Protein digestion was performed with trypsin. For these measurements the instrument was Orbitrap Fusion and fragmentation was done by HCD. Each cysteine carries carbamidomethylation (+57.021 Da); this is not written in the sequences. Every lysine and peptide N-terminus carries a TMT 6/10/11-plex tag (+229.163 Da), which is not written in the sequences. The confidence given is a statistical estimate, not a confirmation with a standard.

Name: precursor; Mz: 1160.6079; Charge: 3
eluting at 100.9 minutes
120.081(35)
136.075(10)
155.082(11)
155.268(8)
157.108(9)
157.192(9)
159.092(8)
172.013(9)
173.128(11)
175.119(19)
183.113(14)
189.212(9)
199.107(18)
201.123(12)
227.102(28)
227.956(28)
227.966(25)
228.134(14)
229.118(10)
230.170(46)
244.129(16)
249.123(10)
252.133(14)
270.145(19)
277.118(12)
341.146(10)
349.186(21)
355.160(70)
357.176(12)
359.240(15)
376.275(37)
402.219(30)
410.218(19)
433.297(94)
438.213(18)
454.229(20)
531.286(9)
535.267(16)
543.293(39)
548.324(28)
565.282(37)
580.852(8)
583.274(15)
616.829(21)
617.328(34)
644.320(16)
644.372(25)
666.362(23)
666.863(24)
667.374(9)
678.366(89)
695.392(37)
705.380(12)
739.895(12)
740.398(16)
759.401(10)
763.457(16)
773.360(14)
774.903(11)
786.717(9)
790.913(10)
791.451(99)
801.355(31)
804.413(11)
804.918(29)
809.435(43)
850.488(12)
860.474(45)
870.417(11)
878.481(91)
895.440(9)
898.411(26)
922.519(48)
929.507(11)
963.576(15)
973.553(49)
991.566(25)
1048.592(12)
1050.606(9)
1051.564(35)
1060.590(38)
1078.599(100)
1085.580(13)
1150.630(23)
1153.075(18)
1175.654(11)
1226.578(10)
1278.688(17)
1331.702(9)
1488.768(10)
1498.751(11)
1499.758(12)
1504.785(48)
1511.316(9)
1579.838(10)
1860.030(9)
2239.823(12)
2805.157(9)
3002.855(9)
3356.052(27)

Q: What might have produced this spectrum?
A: GDYLLSISPPPGWSFEPEQVELNFDGK (fairly confident)

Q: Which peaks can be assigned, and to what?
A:
376.275 → y1
433.297 → y2
548.324 → y3
695.392 → y4
809.435 → y5
922.519 → y6
1051.564 → y7
1150.630 → y8
1278.688 → y9
1504.785 → y11
1153.075 → y18++
402.219 → b2
565.282 → b3
678.366 → b4
791.451 → b5
878.481 → b6
991.566 → b7
1078.599 → b8
1175.654 → b9
860.474 → b6-H2O
973.553 → b7-H2O
1060.590 → b8-H2O
763.457 → a5
850.488 → a6
963.576 → a7
1050.606 → a8
155.082 → int. PG
173.128 → int. LS-CO
183.113 → int. LS-H2O
199.107 → int. EP-CO
201.123 → int. LS
227.102 → int. EP
228.134 → int. QV
229.118 → int. VE
249.123 → int. FE-CO
252.133 → int. PPG
277.118 → int. FE
349.186 → int. PPPG
355.160 → int. PEQ
357.176 → int. EQV
438.213 → int. PPGW
454.229 → int. PEQV
535.267 → int. PPPGW
583.274 → int. PEQVE
120.081 → immonium F
136.075 → immonium Y
159.092 → immonium W
230.170 → intact tag

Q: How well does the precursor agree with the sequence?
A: From the calculated m/z, 1160.5974, an error of +9.1 ppm follows.

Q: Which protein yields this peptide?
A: FI04003p (CG1371-RA, B9EQR0), residues 77 to 103 (other genes whose proteins hold it: 2).